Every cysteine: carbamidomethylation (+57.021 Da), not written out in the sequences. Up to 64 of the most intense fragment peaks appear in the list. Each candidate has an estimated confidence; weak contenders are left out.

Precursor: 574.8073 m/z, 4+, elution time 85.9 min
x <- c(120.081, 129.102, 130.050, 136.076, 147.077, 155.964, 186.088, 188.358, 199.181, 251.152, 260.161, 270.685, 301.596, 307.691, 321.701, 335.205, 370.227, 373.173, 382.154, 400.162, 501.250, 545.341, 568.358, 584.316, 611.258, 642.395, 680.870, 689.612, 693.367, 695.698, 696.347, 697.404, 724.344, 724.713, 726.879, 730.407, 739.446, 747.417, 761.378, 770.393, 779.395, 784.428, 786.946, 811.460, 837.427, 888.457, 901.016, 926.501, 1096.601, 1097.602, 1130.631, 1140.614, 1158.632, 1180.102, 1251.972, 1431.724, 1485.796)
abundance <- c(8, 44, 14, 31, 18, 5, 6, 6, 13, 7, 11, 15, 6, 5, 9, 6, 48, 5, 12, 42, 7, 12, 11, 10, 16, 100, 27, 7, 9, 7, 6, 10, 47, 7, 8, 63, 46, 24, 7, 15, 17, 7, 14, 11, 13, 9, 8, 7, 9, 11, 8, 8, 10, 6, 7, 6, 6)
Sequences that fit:
  DFHPNLLVYRQSSPPVRLTG	0.90
Molecular formula: C104H162N30O29; Monoisotopic mass: 2295.2124 Da
What each peak is: 120.081: F immonium, 136.076: Y immonium, 321.701: y(6)^2+, 370.227: y(7)^2+, 382.154: b(3)-H2O, 400.162: b(3), 545.341: y(5), 611.258: b(5), 642.395: y(6), 680.870: y(12)^2+, 696.347: a(6), 724.344: b(6), 726.879: b(12)-H2O^2+, 730.407: y(13)^2+, 739.446: y(7), 770.393: b(13)-H2O^2+, 779.395: b(13)^2+, 786.946: y(14)^2+, 837.427: b(7)

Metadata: Proteolysis was carried out with Asp-N. The instrument was Orbitrap Exploris 480, and the fragmentation method was HCD.